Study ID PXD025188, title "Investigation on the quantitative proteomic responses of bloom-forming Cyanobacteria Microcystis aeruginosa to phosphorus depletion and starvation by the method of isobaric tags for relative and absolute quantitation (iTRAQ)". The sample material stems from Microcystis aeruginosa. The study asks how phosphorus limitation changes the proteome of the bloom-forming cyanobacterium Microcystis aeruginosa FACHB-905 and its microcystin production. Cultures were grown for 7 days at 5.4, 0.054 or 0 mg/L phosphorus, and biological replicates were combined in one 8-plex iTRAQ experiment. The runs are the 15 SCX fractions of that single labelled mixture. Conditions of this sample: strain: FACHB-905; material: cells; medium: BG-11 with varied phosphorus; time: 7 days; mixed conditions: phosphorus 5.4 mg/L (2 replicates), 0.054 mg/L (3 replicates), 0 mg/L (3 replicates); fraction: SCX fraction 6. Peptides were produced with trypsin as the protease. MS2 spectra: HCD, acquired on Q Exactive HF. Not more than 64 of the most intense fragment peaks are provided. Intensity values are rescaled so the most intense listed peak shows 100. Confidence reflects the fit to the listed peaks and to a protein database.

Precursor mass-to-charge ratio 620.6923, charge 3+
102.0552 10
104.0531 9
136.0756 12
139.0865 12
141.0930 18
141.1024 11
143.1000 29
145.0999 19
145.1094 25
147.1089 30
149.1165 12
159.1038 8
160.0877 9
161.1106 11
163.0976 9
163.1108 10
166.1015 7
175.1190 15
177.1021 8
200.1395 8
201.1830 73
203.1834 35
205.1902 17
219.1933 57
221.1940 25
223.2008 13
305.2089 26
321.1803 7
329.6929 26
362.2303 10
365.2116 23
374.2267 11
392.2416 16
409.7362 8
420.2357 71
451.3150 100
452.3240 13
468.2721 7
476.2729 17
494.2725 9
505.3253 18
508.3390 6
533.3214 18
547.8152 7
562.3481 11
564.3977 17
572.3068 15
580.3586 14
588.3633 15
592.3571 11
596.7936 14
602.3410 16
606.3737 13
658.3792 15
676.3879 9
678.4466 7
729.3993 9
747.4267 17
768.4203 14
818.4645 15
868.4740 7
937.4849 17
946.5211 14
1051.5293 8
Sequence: [+304.2054]-SLTFDSGGLNIK[+304.2054] [99%]
Modifications: an iTRAQ 8-plex tag on the N-terminus and an iTRAQ 8-plex tag on K12
Monoisotopic mass: 1859.0614 Da
Precursor mass error: -3.4 ppm
From protein: Probable cytosol aminopeptidase (pepA, B0JL23)
Taxon: Microcystis aeruginosa
Measured neutral mass: 1859.055 Da
Annotated peaks:
102.0552 10 unassigned
104.0531 9 unassigned
136.0756 12 unassigned
139.0865 12 unassigned
141.0930 18 unassigned
141.1024 11 unassigned
143.1000 29 unassigned
145.0999 19 unassigned
145.1094 25 unassigned
147.1089 30 unassigned
149.1165 12 unassigned
159.1038 8 unassigned
160.0877 9 unassigned
161.1106 11 unassigned
163.0976 9 unassigned
163.1108 10 unassigned
166.1015 7 unassigned
175.1190 15 unassigned
177.1021 8 unassigned
200.1395 8 unassigned
201.1830 73 unassigned
203.1834 35 unassigned
205.1902 17 unassigned
219.1933 57 unassigned
221.1940 25 unassigned
223.2008 13 unassigned
305.2089 26 whole tag
321.1803 7 unassigned
329.6929 26 unassigned
362.2303 10 unassigned
365.2116 23 unassigned
374.2267 11 unassigned
392.2416 16 b1
409.7362 8 unassigned
420.2357 71 unassigned
451.3150 100 y1
452.3240 13 unassigned
468.2721 7 unassigned
476.2729 17 unassigned
494.2725 9 unassigned
505.3253 18 b2
508.3390 6 unassigned
533.3214 18 unassigned
547.8152 7 unassigned
562.3481 11 unassigned
564.3977 17 y2
572.3068 15 unassigned
580.3586 14 unassigned
588.3633 15 b3-18
592.3571 11 unassigned
596.7936 14 unassigned
602.3410 16 unassigned
606.3737 13 b3
658.3792 15 unassigned
676.3879 9 unassigned
678.4466 7 y3
729.3993 9 unassigned
747.4267 17 unassigned
768.4203 14 unassigned
818.4645 15 unassigned
868.4740 7 b5
937.4849 17 b6-18
946.5211 14 unassigned
1051.5293 8 b8-18